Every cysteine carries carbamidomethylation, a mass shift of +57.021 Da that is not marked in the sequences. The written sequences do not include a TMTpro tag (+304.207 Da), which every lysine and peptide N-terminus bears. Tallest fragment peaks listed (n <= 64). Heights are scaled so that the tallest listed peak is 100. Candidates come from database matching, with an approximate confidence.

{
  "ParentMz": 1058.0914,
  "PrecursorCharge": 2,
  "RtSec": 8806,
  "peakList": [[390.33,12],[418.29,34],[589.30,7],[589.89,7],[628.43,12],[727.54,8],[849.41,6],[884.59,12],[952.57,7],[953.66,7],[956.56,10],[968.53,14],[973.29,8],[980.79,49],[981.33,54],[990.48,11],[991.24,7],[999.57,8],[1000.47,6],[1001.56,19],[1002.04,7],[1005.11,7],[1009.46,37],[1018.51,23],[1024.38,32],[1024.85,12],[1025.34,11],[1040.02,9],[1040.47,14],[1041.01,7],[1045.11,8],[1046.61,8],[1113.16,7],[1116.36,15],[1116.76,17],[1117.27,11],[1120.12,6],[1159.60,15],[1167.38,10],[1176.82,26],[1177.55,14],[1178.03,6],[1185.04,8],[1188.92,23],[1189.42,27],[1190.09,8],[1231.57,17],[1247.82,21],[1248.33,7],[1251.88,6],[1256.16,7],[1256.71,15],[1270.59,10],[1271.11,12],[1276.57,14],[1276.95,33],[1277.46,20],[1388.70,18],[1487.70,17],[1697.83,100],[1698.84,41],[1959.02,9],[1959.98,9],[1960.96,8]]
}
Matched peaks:
1697.83	y15
1698.84	y15 13C
418.29	b1
1388.70	y12
1231.57	b8
1116.76	b7
1487.70	y13
1159.60	y10
390.33	a1
628.43	b3
884.59	y8
956.56	b6
999.57	y9
727.54	b4
1000.47	y9 13C
849.41	y15++
Assignment: LPIVNDCDELVAIIAR
Estimated confidence: strong
Error: -2.3 ppm
Bond coverage: 6 of 15
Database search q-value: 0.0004
Source protein: Inosine-5'-monophosphate dehydrogenase 1 (IMPDH1, P20839)

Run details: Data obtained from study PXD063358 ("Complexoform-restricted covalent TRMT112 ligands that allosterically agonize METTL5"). Organism(s): Homo sapiens. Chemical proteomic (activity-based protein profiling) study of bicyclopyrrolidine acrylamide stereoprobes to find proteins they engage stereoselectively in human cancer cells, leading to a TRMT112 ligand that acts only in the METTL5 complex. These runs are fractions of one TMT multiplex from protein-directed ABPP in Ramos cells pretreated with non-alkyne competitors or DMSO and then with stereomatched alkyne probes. Proteins were digested with trypsin. Which fragmentation method? CID. Low-resolution MS/MS; allow 0.5 m/z on fragment masses.